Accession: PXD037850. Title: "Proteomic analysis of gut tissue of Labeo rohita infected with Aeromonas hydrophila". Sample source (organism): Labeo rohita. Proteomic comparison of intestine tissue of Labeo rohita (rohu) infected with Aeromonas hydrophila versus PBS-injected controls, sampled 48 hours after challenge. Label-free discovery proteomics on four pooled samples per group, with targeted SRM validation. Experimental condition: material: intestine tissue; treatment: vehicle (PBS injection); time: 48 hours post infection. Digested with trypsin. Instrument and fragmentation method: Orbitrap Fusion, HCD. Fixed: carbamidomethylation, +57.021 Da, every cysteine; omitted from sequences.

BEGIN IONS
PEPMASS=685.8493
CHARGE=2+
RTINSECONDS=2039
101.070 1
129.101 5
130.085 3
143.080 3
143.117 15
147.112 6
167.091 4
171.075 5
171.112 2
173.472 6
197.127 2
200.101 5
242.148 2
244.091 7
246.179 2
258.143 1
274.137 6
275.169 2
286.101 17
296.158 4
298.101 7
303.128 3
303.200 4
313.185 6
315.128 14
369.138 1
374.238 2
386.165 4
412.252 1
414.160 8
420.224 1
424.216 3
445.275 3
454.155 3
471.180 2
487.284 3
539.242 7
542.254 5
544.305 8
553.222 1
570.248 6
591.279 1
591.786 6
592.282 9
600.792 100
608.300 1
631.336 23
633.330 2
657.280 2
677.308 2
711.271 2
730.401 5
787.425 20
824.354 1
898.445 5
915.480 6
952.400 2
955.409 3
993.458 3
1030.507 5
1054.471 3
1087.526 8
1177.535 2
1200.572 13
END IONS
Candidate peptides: {"GIP(ox)GDQGVSGP(ox)AGVK": "highly likely"}
Modifications: oxidation on P3 and oxidation on P11
Chemical formula: C57H95N17O22
Calculated mass: 1369.6838 Da
Mass error: +0.2 ppm
Matched intensity: 71%
Bonds covered: 13 of 14
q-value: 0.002
Species: Labeo rohita
Precursor neutral mass: 1369.684 Da
Ion assignments: 101.070 imm. Q; 129.101 y1-H2O; 130.085 y1-NH3; 143.080 internal P(ox)G-CO; 143.117 a2; 147.112 y1; 171.075 internal P(ox)G; 171.112 b2; 244.091 internal DQ; 246.179 y2; 286.101 internal P(ox)GD; 303.200 y3; 374.238 y4; 414.160 internal P(ox)GDQ; 471.180 internal P(ox)GDQG; 487.284 y5; 544.305 y6; 570.248 internal P(ox)GDQGV; 591.786 y13-H2O^2+; 592.282 y13-NH3^2+; 600.792 y13^2+; 631.336 y7; 730.401 y8; 787.425 y9; 915.480 y10; 1030.507 y11; 1087.526 y12; 1200.572 y13